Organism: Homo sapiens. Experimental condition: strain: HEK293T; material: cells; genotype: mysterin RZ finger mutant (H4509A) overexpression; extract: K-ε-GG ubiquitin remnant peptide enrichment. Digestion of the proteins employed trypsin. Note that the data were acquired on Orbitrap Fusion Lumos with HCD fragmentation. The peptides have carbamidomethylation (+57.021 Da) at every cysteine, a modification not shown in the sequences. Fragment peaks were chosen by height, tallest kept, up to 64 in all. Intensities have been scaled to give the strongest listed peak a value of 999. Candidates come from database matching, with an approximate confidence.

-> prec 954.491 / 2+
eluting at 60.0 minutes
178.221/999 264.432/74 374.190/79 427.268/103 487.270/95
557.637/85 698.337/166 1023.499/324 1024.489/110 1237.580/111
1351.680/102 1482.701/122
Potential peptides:
* ALK[GG]MIVDPVEPHGEMK (90%)
Mods: a diglycine remnant of ubiquitin on K3; Calculated mass: 1906.9645 Da; Matched intensity: 34%; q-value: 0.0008; Protein's organism: Homo sapiens; Precursor neutral mass: 1906.967 Da
Matched peaks: 1023.50 -> y9, 698.34 -> y6, 1237.58 -> y11, 427.27 -> b3, 487.27 -> internal-LK[GG]M